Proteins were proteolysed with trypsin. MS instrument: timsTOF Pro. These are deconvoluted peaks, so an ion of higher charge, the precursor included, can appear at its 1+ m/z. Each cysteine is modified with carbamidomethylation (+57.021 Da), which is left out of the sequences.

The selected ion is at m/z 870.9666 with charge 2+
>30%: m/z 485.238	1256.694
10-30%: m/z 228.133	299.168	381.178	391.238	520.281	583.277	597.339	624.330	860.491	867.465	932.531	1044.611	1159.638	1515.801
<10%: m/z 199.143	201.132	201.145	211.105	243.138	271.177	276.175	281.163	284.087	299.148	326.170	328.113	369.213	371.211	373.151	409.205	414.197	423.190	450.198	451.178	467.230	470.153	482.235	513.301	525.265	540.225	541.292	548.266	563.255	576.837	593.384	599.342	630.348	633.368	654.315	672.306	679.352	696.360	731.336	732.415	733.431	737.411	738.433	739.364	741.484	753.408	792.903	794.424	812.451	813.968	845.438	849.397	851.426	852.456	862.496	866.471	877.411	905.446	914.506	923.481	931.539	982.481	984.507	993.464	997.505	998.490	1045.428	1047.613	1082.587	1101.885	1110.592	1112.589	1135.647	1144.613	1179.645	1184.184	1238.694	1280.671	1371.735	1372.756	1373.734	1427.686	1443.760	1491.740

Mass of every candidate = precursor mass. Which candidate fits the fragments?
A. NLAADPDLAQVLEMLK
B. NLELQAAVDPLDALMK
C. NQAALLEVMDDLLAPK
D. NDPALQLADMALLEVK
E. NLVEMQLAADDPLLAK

Final answer: A, NLAADPDLAQVLEMLK.

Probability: 99%
Peaks accounted for: 391.238: y3; 520.281: y4; 633.368: y5; 860.491: y7; 931.539: y8; 1044.611: y9; 1159.638: y10; 1256.694: y11; 1371.735: y12; 228.133: b2; 299.168: b3; 485.238: b5; 914.506: y8-NH3; 1238.694: y11-H2O; 211.105: b2-NH3; 281.163: b3-H2O; 467.230: b5-H2O; 271.177: a3; 326.170: PDL internal; 328.113: DPD internal; 525.265: PDLAQ internal